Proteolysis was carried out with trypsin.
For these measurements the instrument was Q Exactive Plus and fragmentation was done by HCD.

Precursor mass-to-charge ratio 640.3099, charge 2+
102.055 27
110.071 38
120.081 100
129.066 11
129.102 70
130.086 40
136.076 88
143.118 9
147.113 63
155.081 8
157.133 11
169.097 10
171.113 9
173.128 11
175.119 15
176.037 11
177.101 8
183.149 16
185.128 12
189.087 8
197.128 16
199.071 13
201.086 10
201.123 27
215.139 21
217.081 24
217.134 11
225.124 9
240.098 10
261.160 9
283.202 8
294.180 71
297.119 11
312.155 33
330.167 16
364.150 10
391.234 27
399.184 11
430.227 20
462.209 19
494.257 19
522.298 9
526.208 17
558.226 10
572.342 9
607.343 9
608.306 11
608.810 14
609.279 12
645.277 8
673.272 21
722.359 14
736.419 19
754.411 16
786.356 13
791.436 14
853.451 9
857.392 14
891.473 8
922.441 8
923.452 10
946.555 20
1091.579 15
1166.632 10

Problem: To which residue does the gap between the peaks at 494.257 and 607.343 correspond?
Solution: The gap comes to 113.086. The residue that fits is leucine or isoleucine (L/I), residue mass 113.084.

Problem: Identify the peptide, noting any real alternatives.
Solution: (+27.99)-M(+15.99)VNHFIAEFK (prob. 0.90)

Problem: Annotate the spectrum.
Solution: 102.055 (imm(E)), 110.071 (imm(H)), 120.081 (imm(F)), 129.102 (y1-H2O), 130.086 (y1-NH3), 147.113 (y1), 176.037 (b1), 294.180 (y2), 462.209 (b4-CH4SO), 494.257 (y4), 526.208 (b4), 607.343 (y5), 608.306 (precursor-CH4SO++), 608.810 (precursor-CH4SO++ iso1), 609.279 (b5-CH4SO), 645.277 (a5), 673.272 (b5), 722.359 (b6-CH4SO), 754.411 (y6), 786.356 (b6), 857.392 (b7), 891.473 (y7), 922.441 (b8-CH4SO)

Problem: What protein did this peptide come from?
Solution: Heat shock cognate 71 kDa protein (HSPA8, P11142), residues 237 to 246.